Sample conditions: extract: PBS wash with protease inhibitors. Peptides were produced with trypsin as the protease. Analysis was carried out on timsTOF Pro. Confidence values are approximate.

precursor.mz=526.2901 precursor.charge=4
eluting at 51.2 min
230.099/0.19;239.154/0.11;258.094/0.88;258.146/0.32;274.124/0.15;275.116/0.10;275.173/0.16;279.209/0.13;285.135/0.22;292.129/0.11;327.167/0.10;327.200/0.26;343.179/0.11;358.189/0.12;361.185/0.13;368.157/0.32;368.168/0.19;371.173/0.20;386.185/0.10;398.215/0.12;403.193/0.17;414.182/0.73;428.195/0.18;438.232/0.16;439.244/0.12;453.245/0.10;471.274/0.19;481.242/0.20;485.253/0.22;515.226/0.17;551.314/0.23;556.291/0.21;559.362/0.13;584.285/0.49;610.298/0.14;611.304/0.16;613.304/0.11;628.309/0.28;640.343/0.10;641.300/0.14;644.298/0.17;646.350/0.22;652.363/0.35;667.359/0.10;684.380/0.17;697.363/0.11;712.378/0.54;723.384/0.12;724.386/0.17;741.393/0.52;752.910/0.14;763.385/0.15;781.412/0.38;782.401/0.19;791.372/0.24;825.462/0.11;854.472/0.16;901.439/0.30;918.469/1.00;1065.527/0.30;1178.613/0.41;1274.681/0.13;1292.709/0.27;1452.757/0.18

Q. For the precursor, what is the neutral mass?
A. 2101.131 Da. Working: subtract the proton mass 1.00728 from the m/z, then multiply by 4.

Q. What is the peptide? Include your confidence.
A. VKPC(cam)IGGVILFHETLYQK - 99%

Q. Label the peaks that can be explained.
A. 275.173 is y2 +QK, 438.232 is y3 +Y, 551.314 is y4 +L, 652.363 is y5 +T, 781.412 is y6 +E, 918.469 is y7 +H, 1065.527 is y8 +F, 1178.613 is y9 +L, 646.350 is y10(2+) +I, 752.910 is y13(2+) +GGV, 485.253 is b4, 712.378 is b7 +IGG, 258.146 is y2-NH3, 763.385 is y6-H2O, 901.439 is y7-NH3, 1274.681 is y10-NH3, 684.380 is a7, 327.200 is int. IGGV, 368.157 is int. HET, 371.173 is int. PC(cam)I, 386.185 is int. KPC(cam), 398.215 is int. LFH, 428.195 is int. PC(cam)IG, 481.242 is int. HETL, 515.226 is int. FHET, 584.285 is int. PC(cam)IGGV

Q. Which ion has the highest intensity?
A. The peak at m/z 918.469 belongs to y7, i.e. the last 7 residues (HETLYQK), charge 1+.